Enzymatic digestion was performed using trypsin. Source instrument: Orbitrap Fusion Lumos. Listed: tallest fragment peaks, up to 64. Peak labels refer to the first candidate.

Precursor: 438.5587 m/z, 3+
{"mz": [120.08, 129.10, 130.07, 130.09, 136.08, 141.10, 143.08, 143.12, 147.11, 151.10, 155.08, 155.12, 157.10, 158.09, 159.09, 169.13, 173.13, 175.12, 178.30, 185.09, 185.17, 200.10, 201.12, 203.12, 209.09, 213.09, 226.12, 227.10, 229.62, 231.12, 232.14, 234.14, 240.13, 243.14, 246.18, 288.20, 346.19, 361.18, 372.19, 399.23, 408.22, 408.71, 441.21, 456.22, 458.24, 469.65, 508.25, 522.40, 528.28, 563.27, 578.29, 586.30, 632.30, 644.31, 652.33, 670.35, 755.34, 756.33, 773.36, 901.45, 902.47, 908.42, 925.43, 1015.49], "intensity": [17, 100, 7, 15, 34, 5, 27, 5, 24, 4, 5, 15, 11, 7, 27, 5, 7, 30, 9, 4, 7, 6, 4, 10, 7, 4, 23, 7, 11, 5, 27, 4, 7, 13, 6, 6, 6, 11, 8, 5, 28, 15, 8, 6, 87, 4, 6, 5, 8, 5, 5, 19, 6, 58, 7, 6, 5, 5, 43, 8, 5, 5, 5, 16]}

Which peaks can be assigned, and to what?
y1 +R: 175.12
y2 +G: 232.14
y3 +E: 361.18
y4 +P: 458.24
y4^2: 229.62
y5 +W: 644.31
y6 +E: 773.36
y7 +K: 901.45
y8 +N: 1015.49
y8^2: 508.25
y9^3 +V: 372.19
b2 +AA: 143.08
b3 +G: 200.10
b7: 670.35
y1-NH3: 158.09
y4-NH3: 441.21
y6-H2O: 755.34
y6-NH3: 756.33
GV-CO internal: 129.10
GV internal: 157.10
PE-H2O internal: 209.09
PE internal: 227.10
NK internal: 243.14
GVNK internal: 399.23
Imm-W: 159.09

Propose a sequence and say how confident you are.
{"AAGVNKEWPEGR": "high, 99%"}